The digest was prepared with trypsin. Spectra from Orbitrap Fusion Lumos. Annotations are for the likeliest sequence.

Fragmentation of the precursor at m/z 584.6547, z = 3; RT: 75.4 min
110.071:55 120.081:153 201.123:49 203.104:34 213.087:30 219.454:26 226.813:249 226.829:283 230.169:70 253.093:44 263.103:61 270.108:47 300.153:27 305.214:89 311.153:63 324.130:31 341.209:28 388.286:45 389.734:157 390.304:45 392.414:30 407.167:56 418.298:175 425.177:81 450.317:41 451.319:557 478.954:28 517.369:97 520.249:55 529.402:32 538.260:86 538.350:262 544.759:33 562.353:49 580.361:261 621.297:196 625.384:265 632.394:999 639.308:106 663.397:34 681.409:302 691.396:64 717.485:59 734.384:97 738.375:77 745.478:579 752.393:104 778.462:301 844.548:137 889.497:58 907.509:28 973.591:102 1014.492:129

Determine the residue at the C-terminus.
Lysine, symbol K.

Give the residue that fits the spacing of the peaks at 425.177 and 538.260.
Peak-to-peak difference 113.083; matches leucine or isoleucine (L/I), residue mass 113.084.

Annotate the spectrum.
y1 +K[TMTpro] at 451.319 | y2 +S at 538.350 | y3 +S at 625.384 | b2 +HD at 253.093 | b3 +A at 324.130 | b4 +T at 425.177 | b5 +I at 538.260 | b6 +T at 639.308 | b7 +L at 752.393 | b9 +FD at 1014.492 | b4-H2O at 407.167 | b5-H2O at 520.249 | b6-H2O at 621.297 | b6-H2O²⁺ at 311.153 | b7-H2O at 734.384 | immonium H at 110.071 | immonium F at 120.081 | whole tag at 305.214

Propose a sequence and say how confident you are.
HDATITLFDLSSK[TMTpro]
Probability: 99%